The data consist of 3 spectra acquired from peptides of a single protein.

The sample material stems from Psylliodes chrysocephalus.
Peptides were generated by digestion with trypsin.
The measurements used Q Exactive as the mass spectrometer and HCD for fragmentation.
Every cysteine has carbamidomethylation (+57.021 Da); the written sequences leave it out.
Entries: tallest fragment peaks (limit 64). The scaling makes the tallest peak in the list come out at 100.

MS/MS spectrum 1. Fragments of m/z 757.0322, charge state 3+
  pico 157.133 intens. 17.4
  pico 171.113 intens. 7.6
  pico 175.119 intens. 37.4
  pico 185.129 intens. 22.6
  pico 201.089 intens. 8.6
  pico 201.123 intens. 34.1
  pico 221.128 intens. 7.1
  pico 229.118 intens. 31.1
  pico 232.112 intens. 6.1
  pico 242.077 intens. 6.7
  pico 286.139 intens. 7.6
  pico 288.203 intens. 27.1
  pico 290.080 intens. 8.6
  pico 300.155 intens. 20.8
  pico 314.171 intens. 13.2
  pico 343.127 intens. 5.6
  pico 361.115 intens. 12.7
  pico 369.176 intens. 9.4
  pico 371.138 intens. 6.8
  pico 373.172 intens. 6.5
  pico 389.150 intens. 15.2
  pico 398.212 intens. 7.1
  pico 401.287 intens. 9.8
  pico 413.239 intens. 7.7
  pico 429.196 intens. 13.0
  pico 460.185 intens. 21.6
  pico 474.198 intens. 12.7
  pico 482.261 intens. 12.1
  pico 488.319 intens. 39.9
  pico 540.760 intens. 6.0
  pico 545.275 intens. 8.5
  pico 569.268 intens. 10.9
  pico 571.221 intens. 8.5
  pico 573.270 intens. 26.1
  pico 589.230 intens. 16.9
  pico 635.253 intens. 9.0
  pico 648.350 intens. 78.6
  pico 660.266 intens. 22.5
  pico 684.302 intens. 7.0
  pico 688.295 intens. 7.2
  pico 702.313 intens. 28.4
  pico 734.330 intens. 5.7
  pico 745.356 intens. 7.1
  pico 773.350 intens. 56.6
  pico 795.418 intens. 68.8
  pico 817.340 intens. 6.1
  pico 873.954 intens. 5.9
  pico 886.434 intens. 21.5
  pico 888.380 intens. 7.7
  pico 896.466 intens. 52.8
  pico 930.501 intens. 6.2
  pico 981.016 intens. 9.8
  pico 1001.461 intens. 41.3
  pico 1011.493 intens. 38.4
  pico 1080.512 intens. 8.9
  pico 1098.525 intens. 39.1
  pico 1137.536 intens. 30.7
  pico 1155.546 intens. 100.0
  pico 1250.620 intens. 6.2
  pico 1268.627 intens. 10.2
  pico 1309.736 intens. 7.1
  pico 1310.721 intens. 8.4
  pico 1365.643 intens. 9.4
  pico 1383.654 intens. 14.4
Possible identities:
  IAECVEAIDIGSDTFCSLIR, probability 99%
Fragment ions: 157.13: a2, 171.11: IG internal, 175.12: y1, 185.13: b2, 201.09: AE internal, 201.12: SL internal, 229.12: VE internal, 286.14: DIG internal, 288.20: y2, 290.08: EC internal, 300.16: VEA internal, 314.17: b3, 361.12: AEC internal, 371.14: ECV-18 internal, 373.17: DIGS internal, 389.15: ECV internal, 398.21: y6^2, 401.29: y3, 413.24: VEAI internal, 429.20: EAID internal, 460.19: AECV internal, 474.20: b4, 488.32: y4, 540.76: y9-18^2, 545.28: a5, 569.27: y10-18^2, 573.27: b5, 648.35: y5, 684.30: b6-18, 702.31: b6, 745.36: a7, 773.35: b7, 795.42: y6, 886.43: b8, 896.47: y7, 1001.46: b9, 1011.49: y8, 1080.51: y9-18, 1098.53: y9, 1137.54: y10-18, 1155.55: y10, 1250.62: y11-18, 1268.63: y11, 1365.64: y12-18, 1383.65: y12

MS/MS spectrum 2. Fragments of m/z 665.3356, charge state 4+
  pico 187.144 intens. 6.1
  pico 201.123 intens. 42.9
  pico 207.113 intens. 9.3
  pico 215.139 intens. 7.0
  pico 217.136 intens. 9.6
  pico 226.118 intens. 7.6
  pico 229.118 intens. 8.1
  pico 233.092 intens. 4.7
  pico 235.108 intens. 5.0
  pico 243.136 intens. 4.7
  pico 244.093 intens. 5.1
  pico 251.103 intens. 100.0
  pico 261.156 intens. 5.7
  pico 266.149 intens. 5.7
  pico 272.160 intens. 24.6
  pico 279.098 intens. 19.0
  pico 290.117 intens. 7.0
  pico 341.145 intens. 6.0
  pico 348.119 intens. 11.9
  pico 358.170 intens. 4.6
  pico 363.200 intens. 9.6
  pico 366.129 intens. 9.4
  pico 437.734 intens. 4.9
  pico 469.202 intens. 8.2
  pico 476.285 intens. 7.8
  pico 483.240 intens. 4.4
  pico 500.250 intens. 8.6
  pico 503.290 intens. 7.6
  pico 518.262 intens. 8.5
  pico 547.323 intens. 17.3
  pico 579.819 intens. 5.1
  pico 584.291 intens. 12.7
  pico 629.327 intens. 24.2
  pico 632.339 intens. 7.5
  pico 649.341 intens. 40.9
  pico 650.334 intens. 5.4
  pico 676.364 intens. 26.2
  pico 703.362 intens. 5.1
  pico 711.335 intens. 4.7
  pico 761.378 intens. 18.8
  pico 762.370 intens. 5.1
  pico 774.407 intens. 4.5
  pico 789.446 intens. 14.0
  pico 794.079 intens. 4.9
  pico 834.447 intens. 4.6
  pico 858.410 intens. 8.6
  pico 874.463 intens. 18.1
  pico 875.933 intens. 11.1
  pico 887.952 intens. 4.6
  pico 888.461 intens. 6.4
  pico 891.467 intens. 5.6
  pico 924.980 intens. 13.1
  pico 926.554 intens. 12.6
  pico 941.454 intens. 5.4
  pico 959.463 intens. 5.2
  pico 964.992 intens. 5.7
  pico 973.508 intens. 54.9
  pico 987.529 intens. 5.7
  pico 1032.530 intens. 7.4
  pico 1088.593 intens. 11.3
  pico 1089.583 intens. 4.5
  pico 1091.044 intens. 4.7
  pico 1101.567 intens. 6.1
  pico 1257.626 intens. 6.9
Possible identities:
  DYSLAYPPCKDFITILEENKNK, probability 99%
Fragment ions: 187.14: IT-28 internal, 201.12: SL internal, 207.11: AY-28 internal, 215.14: IT internal, 235.11: AY internal, 243.14: LE internal, 244.09: EN internal, 251.10: a2, 261.16: y2, 272.16: SLA internal, 279.10: b2, 348.12: b3-18, 366.13: b3, 437.73: y7^2, 483.24: PPCK internal, 503.29: y4, 632.34: y5, 649.34: y16^3, 761.38: y6, 794.08: y20^3, 874.46: y7, 924.98: y15^2, 964.99: y16-17^2, 973.51: y16^2, 1088.59: y9

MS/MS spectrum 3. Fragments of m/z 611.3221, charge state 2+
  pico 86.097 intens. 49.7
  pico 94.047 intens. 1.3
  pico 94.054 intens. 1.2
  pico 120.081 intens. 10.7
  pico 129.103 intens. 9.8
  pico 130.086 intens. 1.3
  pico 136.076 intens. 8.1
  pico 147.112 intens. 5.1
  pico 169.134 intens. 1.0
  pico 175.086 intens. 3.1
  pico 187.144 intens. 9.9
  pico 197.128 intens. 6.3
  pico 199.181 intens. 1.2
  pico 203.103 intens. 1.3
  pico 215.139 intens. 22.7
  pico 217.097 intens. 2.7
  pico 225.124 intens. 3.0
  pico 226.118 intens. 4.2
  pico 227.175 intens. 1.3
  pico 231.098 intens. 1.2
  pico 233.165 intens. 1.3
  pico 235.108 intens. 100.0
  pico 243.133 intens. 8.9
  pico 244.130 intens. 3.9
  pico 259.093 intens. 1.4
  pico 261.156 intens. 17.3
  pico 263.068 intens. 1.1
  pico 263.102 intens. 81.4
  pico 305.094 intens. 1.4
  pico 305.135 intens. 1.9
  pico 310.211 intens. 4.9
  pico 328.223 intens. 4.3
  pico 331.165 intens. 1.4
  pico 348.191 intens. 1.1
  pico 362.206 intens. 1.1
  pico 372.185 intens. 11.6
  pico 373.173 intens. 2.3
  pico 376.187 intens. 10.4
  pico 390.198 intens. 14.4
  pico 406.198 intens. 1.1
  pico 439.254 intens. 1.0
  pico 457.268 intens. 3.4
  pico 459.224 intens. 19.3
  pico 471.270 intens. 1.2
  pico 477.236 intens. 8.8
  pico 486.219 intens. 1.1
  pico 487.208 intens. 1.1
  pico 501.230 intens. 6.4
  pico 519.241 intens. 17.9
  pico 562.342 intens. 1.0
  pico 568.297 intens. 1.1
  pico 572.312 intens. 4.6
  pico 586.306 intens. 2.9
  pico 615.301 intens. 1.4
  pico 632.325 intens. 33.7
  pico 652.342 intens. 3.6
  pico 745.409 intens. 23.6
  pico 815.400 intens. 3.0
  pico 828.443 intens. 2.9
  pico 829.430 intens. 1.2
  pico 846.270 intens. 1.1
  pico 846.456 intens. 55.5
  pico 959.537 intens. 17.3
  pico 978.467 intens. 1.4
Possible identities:
  DFITILEENK, probability 99%
Fragment ions: 86.10: immonium L/I, 120.08: immonium F, 129.10: y1-18, 130.09: y1-17, 147.11: y1, 187.14: IT-28 internal, 197.13: IT-18 internal, 199.18: IL-28 internal, 215.14: IT internal, 225.12: LE-18 internal, 227.18: IL internal, 231.10: EE-28 internal, 235.11: a2, 243.13: LE internal, 244.13: y2-17, 259.09: EE internal, 261.16: y2, 263.10: b2, 310.21: ITI-18 internal, 328.22: ITI internal, 348.19: a3, 362.21: FIT internal, 372.19: y3-18, 373.17: y3-17, 376.19: b3, 390.20: y3, 457.27: TILE internal, 459.22: b4-18, 471.27: y8-18^2, 477.24: b4, 486.22: LEEN internal, 501.23: y4-18, 519.24: y4, 572.31: b5-18, 615.30: y5-17, 632.33: y5, 745.41: y6, 828.44: y7-18, 829.43: y7-17, 846.46: y7, 959.54: y8

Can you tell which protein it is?
Uncharacterized protein (PSYICH_LOCUS2493, A0A9P0CHA6).

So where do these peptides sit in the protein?
IAECVEAIDIGSDTFCSLIR (75-94), DYSLAYPPCKDFITILEENKNK (154-175), DFITILEENK (164-173).

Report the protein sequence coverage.
Coverage = 42/227 residues = 19%.